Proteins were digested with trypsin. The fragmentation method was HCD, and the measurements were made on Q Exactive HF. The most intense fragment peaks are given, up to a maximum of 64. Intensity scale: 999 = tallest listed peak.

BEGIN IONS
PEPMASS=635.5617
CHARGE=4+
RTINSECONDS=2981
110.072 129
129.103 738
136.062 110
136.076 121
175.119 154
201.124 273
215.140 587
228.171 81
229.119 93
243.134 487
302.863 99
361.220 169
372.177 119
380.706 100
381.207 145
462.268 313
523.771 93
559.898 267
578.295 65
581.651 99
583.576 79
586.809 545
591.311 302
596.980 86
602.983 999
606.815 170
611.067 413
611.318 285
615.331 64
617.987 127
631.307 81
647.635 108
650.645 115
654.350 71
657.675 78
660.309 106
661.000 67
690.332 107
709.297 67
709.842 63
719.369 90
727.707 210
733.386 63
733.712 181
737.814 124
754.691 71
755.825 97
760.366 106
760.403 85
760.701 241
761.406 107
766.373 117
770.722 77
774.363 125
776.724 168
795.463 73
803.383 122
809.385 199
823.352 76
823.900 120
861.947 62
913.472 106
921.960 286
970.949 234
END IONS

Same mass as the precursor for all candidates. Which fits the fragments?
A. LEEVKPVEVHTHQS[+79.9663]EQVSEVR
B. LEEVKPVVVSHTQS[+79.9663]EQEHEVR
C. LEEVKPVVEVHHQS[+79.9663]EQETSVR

Choice C (LEEVKPVVEVHHQS[+79.9663]EQETSVR).

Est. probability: 0.99
Matched peaks: imm. H at 110.072 | y1 at 175.119 | int EV-CO at 201.124 | a2 at 215.140 | int VK at 228.171 | int EV at 229.119 | b2 at 243.134 | y3 at 361.220 | b3 at 372.177 | y4 at 462.268 | y5 at 591.311 | precursor-H3PO4++++ at 611.067 | precursor-H3PO4++++ isotope at 611.318 | precursor-NH3++++ at 631.307 | y16+++ at 647.635 | y11-H3PO4++ at 660.309 | y17+++ at 690.332 | y11++ at 709.297 | y12-H3PO4++ at 709.842 | y6 at 719.369 | y19+++ at 766.373 | y13-H3PO4++ at 774.363 | b7 at 795.463 | y20+++ at 809.385 | y13++ at 823.352 | y14-H3PO4++ at 823.900 | b15-H3PO4++ at 861.947 | y16-H3PO4++ at 921.960 | y16++ at 970.949